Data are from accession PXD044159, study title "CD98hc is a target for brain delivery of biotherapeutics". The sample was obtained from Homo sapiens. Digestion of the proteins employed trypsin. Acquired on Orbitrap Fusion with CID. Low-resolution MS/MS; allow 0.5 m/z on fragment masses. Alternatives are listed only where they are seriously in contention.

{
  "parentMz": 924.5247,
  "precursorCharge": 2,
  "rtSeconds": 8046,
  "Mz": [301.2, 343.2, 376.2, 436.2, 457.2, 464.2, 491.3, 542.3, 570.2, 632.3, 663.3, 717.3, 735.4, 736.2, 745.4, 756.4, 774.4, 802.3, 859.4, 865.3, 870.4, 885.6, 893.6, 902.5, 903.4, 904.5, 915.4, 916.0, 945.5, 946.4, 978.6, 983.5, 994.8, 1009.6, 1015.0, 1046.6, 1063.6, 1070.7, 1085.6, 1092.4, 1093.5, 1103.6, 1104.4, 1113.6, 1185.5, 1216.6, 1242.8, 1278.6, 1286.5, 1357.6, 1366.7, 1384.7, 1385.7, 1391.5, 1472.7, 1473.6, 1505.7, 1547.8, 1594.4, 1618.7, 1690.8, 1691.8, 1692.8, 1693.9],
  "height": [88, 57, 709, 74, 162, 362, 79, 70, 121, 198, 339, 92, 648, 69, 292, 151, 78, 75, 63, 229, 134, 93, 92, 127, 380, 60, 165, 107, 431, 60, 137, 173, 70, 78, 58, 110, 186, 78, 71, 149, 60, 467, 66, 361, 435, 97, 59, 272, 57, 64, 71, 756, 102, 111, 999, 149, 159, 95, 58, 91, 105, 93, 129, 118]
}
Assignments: 343.2 -> b(1), 376.2 -> y(1), 457.2 -> b(2), 491.3 -> y(2), 542.3 -> a(3), 570.2 -> b(3), 663.3 -> y(4), 756.4 -> b(4), 865.3 -> y(6), 870.4 -> b(5), 915.4 -> p-H2O(2+), 978.6 -> y(7), 983.5 -> b(6), 1070.7 -> b(7), 1092.4 -> y(8), 1093.5 -> y(8) isotope, 1185.5 -> b(8), 1278.6 -> y(9), 1286.5 -> b(9), 1357.6 -> b(10), 1391.5 -> y(10), 1472.7 -> b(11), 1473.6 -> b(11) isotope, 1505.7 -> y(11)
Ranked matches:
* [+229.1629]-LNIWNISDTADK[+229.1629] - fairly confident
PTMs: a TMT 6/10/11-plex tag on the N-terminus and a TMT 6/10/11-plex tag on K12; Formula: C77[13C]8H136N18[15N]2O25; Share of listed intensity explained: 43%; Bond coverage: 11 of 11; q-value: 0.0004; From protein: WD repeat-containing protein 7 (WDR7, Q9Y4E6); Protein's organism: Homo sapiens; Observed mass: 1847.035 Da; Order not fixed by the main ion series: none